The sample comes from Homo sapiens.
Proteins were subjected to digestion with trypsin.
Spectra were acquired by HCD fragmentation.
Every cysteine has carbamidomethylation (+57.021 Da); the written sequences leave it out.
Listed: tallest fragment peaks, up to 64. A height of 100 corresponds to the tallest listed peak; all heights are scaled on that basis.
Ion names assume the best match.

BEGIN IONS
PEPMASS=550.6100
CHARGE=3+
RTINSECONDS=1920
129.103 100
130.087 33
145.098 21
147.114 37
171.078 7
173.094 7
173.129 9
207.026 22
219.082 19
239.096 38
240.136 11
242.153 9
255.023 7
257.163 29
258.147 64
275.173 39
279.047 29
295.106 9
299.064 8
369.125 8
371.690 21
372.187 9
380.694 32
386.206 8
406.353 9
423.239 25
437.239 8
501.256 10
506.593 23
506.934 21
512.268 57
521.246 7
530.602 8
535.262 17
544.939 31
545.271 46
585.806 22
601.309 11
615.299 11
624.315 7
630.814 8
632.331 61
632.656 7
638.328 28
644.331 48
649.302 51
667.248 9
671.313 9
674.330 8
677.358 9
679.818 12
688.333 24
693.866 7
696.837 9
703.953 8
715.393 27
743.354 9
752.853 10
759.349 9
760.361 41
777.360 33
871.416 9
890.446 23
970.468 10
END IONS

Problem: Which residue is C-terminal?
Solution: K = lysine.

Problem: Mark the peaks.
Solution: 147.114 is y1 +K, 275.173 is y2 +Q, 535.262 is y4 +ME, 649.302 is y5 +N, 777.360 is y6 +Q, 890.446 is y7 +I, 512.268 is y12+++, 632.331 is b5, 380.694 is b6++ +Q, 437.239 is b7++ +I, 688.333 is b11++, 129.103 is y1-H2O, 130.087 is y1-NH3, 257.163 is y2-H2O, 258.147 is y2-NH3, 386.206 is y3-H2O, 759.349 is y6-H2O, 693.866 is y11-NH3++, 615.299 is b5-NH3, 743.354 is b6-NH3, 371.690 is b6-H2O++, 372.187 is b6-NH3++, 679.818 is b11-NH3++, 219.082 is a2, 544.939 is p-NH3+++, 242.153 is internal-QI, 545.271 is p-NH3+++ isotope

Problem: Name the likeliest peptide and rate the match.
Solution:
- DMRTKQIQNMEQK, probability 0.99